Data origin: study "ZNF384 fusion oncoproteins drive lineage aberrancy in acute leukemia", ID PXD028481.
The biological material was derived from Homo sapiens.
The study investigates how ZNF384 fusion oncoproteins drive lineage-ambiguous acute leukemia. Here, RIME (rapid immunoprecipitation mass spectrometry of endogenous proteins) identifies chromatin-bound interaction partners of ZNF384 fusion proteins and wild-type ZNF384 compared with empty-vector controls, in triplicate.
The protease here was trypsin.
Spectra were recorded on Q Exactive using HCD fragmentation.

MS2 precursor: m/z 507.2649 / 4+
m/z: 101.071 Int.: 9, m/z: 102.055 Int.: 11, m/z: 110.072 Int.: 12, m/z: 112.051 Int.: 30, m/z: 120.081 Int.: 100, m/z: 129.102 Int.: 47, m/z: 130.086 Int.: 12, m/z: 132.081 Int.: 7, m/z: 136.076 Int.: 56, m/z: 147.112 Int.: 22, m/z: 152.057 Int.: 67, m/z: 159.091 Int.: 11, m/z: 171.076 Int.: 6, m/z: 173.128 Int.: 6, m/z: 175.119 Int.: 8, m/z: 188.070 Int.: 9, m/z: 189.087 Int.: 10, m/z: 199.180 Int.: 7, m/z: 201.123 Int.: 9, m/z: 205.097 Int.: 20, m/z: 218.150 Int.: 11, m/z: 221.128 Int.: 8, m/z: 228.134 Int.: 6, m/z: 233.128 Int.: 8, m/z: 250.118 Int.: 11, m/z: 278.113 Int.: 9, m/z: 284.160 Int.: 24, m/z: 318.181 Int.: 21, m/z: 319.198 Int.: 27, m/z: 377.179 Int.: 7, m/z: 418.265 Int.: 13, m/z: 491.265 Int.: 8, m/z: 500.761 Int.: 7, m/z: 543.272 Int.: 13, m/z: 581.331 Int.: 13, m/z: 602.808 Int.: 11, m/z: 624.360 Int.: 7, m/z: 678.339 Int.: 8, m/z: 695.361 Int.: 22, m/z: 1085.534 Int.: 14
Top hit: DKVAGHSLGYGFVNYVTAK (0.90)
Molecular formula: C93H140N24O27
Calculated monoisotopic mass: 2025.0320 Da
Error: -0.7 ppm
Explained intensity: 58%
Bond coverage: 6 of 18
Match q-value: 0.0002
Organism: Homo sapiens
Order not fixed by the main ion series: D1-G11, F12-N14
Marked peaks: 110.072 is imm H; 120.081 is imm F; 129.102 is y1-H2O; 130.086 is y1-NH3; 136.076 is imm Y; 147.112 is y1; 201.123 is y2-NH3; 205.097 is GF internal; 218.150 is y2; 228.134 is VAG internal; 250.118 is NY-CO internal; 278.113 is NY internal; 319.198 is y3; 377.179 is VNY internal; 418.265 is y4; 543.272 is b11++; 581.331 is y5; 678.339 is y6-NH3; 1085.534 is b11